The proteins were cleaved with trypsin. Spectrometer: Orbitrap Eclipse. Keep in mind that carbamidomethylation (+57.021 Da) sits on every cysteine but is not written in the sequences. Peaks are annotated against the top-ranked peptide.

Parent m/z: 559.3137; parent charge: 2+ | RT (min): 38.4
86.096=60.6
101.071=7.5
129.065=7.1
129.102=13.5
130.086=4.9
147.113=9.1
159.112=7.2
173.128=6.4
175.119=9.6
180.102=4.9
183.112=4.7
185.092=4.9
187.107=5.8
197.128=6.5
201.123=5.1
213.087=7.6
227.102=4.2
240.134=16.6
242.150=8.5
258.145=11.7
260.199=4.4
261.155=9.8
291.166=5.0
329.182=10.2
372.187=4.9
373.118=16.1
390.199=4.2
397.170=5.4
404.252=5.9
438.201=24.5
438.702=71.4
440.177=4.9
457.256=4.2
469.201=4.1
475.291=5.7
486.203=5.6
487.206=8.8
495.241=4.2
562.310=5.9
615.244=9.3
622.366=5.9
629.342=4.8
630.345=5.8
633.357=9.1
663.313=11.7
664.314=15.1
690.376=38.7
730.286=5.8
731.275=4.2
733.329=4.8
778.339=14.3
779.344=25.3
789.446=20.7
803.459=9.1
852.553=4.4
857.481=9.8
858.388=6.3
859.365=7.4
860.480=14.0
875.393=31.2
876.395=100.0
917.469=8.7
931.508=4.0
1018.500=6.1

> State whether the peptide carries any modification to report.
No.

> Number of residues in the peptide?
13 residues in total.

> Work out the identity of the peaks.
147.113,y1
291.166,y3
404.252,y4
475.291,y5
633.357,y7
690.376,y8
789.446,y9
860.480,y10
258.145,b3
329.182,b4
129.102,y1-H2O
130.086,y1-NH3
240.134,b3-H2O
86.096,imm. L/I

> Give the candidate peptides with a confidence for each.
GSLAVGSAALGSK
Estimated confidence: 99%
Not ruled out: none
Likely also present: GALPDCLENK, charge 2, m/z 558.77; its peaks: b2 129.065, b3 242.150, y2 261.155, y3 390.199, y5 663.313, y6 778.339, y7 875.393